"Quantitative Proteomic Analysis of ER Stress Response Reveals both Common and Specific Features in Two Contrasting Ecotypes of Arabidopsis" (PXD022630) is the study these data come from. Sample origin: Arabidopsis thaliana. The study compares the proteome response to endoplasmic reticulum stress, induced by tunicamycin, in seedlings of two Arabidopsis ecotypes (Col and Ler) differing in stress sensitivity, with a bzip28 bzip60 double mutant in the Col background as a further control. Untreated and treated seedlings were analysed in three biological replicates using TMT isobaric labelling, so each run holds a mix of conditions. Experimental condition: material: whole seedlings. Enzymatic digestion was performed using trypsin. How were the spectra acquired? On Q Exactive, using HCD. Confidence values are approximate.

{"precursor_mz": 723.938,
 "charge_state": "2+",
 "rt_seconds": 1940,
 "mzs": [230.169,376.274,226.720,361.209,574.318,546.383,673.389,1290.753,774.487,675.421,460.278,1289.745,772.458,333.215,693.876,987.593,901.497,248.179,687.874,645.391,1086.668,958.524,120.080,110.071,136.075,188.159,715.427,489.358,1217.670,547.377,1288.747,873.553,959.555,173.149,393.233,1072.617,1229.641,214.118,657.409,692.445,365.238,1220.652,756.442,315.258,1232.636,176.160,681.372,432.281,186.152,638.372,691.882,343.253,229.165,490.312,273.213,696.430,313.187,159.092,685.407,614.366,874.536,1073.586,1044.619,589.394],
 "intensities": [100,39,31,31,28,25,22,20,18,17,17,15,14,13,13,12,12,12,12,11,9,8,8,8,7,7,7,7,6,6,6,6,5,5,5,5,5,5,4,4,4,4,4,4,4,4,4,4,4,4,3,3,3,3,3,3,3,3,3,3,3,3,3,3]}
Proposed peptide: (tmt)-MVNVVEGLK(tmt), probability 0.99
Modifications: a TMT 6/10/11-plex tag on the N-terminus and a TMT 6/10/11-plex tag on K9; Molecular formula: C59[13C]8H117N13[15N]2O17S; Share of listed intensity explained: 62%; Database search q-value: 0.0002; Order taken from the database: none
Marked peaks: {"214.12": "internal VN", "230.17": "intact tag", "313.19": "internal VNV", "333.22": "a1+", "361.21": "b1+", "376.27": "y1+", "432.28": "a2+", "460.28": "b2+", "489.36": "y2+", "546.38": "y3+", "547.38": "y3+ isotope", "574.32": "b3+", "645.39": "a4+", "657.41": "y4-H2O+", "673.39": "b4+", "675.42": "y4+", "715.43": "p-NH3++", "772.46": "b5+", "774.49": "y5+", "873.55": "y6+", "901.50": "b6+", "958.52": "b7+", "987.59": "y7+", "1086.67": "y8+"}